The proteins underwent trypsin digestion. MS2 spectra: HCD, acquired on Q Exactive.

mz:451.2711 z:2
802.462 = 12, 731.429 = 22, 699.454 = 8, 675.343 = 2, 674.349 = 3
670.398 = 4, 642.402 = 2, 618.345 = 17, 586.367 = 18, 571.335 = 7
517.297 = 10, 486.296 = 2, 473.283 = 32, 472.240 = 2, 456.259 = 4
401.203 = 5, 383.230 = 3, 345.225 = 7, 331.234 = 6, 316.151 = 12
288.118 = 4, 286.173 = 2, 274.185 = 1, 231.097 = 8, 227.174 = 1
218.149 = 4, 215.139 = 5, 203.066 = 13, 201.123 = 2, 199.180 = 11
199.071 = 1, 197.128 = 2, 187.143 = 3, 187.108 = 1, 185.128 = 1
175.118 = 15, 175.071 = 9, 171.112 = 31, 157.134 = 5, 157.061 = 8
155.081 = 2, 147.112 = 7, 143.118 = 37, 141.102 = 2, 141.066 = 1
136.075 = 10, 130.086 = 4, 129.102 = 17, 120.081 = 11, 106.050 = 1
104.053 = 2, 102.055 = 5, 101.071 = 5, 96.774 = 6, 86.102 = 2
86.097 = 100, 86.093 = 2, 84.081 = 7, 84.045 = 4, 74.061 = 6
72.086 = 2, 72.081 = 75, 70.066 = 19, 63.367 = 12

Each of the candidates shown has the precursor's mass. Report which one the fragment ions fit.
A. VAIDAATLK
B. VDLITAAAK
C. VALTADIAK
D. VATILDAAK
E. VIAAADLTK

C

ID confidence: very strong, 99%
Labelled peaks: 147.112: y1, 218.149: y2, 331.234: y3, 517.297: y5, 618.345: y6, 731.429: y7, 802.462: y8, 171.112: b2, 129.102: y1-18, 130.086: y1-17, 201.123: y2-17, 143.118: a2, 157.134: int(AL-28), 185.128: int(AL), 187.143: int(LT-28), 197.128: int(LT-18), 215.139: int(LT), 288.118: int(TAD), 401.203: int(LTAD), 72.081: immonium V, 74.061: immonium T, 84.081: immonium K-17, 86.097: immonium L/I